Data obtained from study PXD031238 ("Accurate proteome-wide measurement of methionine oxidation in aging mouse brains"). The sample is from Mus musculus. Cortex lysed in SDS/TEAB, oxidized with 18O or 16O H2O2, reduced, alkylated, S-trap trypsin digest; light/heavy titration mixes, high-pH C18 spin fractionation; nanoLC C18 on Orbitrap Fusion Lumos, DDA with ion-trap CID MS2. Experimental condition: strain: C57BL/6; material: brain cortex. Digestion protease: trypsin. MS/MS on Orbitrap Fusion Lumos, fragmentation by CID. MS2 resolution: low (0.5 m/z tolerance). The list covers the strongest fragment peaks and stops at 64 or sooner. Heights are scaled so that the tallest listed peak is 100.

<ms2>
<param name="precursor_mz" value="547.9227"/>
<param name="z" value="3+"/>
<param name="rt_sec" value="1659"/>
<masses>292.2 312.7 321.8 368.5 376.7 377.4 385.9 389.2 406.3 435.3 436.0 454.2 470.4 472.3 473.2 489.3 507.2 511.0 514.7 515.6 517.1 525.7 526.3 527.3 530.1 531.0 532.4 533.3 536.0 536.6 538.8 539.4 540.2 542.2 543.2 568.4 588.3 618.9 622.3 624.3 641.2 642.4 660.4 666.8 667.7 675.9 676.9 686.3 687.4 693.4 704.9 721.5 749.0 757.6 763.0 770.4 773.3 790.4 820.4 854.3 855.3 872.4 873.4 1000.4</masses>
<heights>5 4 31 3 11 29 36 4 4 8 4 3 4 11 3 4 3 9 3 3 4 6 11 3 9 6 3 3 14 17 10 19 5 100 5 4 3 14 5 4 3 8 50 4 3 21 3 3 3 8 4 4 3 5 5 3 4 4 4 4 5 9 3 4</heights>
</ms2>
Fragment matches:
mz,ion
472.3,y4
642.4,y6 +GL
321.8,y6^2
770.4,y7 +Q
385.9,y7^2
435.3,y8^2 +V
511.0,y9^2 +C(+47.98)
618.9,y11^2 +TD
675.9,y12^2 +N
292.2,b2 +KY
406.3,b3 +N
507.2,b4 +T
622.3,b5 +D
773.3,b6 +C(+47.98)
872.4,b7 +V
1000.4,b8 +Q
704.9,b12^2
376.7,y7-H2O^2
389.2,b3-NH3
489.3,b4-H2O
542.2,prec-H2O^3
473.2,y4 M+1
873.4,b7 M+1
ID: KYNTDC(+47.98)VQGLTHSK - 90%
Modifications: trioxidation on C6
Molecular formula: C67H108N20O26S
Theoretical neutral mass: 1640.7464 Da
Source protein: Sodium/potassium-transporting ATPase subunit alpha-3 (Atp1a3, Q6PIC6)